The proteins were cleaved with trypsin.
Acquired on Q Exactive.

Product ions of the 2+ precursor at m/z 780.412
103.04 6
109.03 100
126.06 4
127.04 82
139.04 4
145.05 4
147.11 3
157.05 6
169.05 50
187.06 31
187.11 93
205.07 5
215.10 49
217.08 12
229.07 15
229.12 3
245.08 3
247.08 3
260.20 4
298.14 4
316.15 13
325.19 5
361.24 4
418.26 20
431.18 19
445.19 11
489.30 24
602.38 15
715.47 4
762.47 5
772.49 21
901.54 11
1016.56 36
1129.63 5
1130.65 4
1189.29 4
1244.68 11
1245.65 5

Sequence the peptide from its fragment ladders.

Precursor (2+) at m/z 780.412: neutral mass 1558.809 Da.

From a start of water plus a proton (19.018), the y ions read from the C-terminal end:
y1 147.11: +128.09 = K
y2 260.20: +113.09 = L/I
y3 361.24: +101.04 = T
y4 418.26: +57.02 = G
y5 489.30: +71.04 = A
y6 602.38: +113.08 = L/I
y7 715.47: +113.09 = L/I
y8 772.49: +57.02 = G
y9 901.54: +129.05 = E
y10 1016.56: +115.02 = D
y11 1129.63: +113.07 = L/I
Whole peptide (MH+) minus the last y ion: 430.19 = residues left unassigned

The b ladder begins at 1.007 (a proton) and is read from the N-terminus:
b2 215.10: +214.09 = a gap, perhaps D + V
b3 316.15: +101.05 = T
b4 431.18: +115.03 = D

That gives [214.09]TDLDEGLLAGTLK; these steps do not settle the rest. I and L are not distinguished.

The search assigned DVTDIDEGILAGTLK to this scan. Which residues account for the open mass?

DV accounts for the 214.09 gap (calc. 214.095).
Its calculated mass is 1558.809 Da, and the precursor gives 1558.809.

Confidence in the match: secure
Ion assignments:
a(2): 187.11
b(2): 215.10
y(10): 1016.56
y(5): 489.30
y(8): 772.49
y(4): 418.26
b(4): 431.18
y(6): 602.38
b(3): 316.15
internal TD: 217.08
y(12): 1244.68
y(9): 901.54
internal TDID: 445.19
y(11): 1129.63
b(3)-H2O: 298.14
y(3): 361.24
y(2): 260.20
y(7): 715.47
internal DI: 229.12
internal DE: 245.08
y(1): 147.11